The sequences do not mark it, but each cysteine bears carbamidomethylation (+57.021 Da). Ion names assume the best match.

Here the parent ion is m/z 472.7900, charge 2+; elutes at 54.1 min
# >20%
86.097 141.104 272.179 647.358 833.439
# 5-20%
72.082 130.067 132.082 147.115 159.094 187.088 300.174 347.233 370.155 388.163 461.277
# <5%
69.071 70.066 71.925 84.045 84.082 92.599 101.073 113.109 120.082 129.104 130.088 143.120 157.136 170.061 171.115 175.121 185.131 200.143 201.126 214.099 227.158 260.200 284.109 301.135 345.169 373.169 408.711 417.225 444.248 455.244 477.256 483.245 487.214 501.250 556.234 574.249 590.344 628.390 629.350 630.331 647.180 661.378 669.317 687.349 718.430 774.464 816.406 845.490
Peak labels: 147.115 [y1], 477.256 [y4], 590.344 [y5], 661.378 [y6], 774.464 [y7], 171.115 [b2], 129.104 [y1-H2O], 130.088 [y1-NH3], 143.120 [a2], 72.082 [imm. V], 84.082 [imm. K-NH3], 86.097 [imm. L/I]
Peptide call: VALALCLGK, fairly confident, 90%
Modified residues: only the fixed ones | Elemental formula: C42H77N11O11S | Calculated mass: 943.5525 Da | Precursor mass error: +13.7 ppm | Intensity explained: 32% | Bond coverage: 5 of 8 | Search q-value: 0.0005 | From protein: ATP-binding cassette sub-family E member 1 (ABCE1, P61221) | Taxon: Homo sapiens | Residues the ladder does not order: V1-A2, C6-G8

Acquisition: Species sampled: Homo sapiens. Sample conditions: strain: HK-2; material: cells. The protease used was trypsin. Mass spectrometer: Q Exactive. Fragmentation method: HCD.